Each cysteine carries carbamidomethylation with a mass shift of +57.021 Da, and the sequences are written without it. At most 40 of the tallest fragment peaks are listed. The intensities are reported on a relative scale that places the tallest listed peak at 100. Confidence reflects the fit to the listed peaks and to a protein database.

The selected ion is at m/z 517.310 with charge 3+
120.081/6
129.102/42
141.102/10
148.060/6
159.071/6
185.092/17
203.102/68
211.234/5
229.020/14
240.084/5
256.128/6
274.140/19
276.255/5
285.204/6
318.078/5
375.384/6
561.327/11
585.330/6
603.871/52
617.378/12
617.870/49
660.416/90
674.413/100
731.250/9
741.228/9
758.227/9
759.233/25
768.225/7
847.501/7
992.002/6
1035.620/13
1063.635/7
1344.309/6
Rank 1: KRPAVASARPSILPS (strong, 90%)
Molecular formula: C68H120N22O19; Intensity explained: 39%; Source protein: Microtubule-associated protein 4 (MAP4, P27816); Position in protein: 754-768; Organism: Homo sapiens; Order not shown by the fragments: K1-R2, P3-S11, P14-S15
Explained peaks: y2-H2O at 185.092 | y2 at 203.102 | b2 at 285.204 | b11 2+ at 561.327 | b12 2+ at 617.870 | b13 2+ at 674.413

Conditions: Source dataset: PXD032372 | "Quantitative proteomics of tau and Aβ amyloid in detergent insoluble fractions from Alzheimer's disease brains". The origin of the sample is Homo sapiens. Experimental condition: material: frontal cortex; clinical group: Alzheimer's disease. Enzyme used for proteolysis: Lys-N. The fragmentation method was HCD, and the measurements were made on Orbitrap Eclipse.